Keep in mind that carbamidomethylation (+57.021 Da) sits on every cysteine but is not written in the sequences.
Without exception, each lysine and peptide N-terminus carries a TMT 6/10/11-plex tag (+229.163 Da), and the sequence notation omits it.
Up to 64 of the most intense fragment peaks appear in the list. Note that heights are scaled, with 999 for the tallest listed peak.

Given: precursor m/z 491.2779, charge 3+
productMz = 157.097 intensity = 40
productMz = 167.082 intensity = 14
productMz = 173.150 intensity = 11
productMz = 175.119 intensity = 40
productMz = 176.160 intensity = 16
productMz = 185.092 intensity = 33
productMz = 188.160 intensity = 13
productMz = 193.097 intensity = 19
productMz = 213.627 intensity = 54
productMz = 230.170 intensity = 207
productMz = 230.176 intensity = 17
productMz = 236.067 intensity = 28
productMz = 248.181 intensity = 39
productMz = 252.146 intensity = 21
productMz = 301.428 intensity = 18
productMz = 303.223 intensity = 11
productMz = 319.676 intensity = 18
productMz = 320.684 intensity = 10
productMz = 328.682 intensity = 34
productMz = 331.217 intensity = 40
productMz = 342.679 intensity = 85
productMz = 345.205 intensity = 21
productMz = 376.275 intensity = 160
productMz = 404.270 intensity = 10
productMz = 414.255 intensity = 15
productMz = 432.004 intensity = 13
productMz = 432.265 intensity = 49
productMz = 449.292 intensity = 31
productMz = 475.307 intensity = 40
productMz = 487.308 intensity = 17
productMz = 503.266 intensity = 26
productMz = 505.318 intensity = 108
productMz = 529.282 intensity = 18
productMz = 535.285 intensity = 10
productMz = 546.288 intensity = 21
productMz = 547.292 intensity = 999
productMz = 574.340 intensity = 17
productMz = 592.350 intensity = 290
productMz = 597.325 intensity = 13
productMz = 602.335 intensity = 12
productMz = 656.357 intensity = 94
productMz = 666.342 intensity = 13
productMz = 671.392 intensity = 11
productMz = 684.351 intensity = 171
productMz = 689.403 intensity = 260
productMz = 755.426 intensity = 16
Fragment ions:
376.275: y1
505.318: y2
592.350: y3
689.403: y4
345.205: y4(2+)
331.217: b1
432.265: b2
547.292: b3
684.351: b4
342.679: b4(2+)
487.308: y2-H2O
574.340: y3-H2O
671.392: y4-H2O
414.255: b2-H2O
529.282: b3-H2O
666.342: b4-H2O
303.223: a1
404.270: a2
656.357: a4
157.097: int. PS-CO
167.082: int. PS-H2O
185.092: int. PS
230.170: tag ion
Match: TTDHVPSEK
Assignment confidence: 99%
Mods: only the fixed ones; Calculated monoisotopic mass: 1470.8084 Da; Matched intensity: 84%; Bond coverage: 8 of 8; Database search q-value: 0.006; Organism: Mus musculus; Order not fixed by the main ion series: none

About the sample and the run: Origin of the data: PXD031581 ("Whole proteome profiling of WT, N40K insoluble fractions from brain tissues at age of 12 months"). The sample under study is from Mus musculus. Sample conditions: run type: fraction series; material: hippocampus; time: 12 months of age; extract: RIPA-insoluble fraction (8 M urea, 2% SDS); tmt mix: wild type and N40K transgenic; fraction: 29. Digestion protease: trypsin. Fragmentation was carried out by HCD, with Q Exactive HF as the instrument.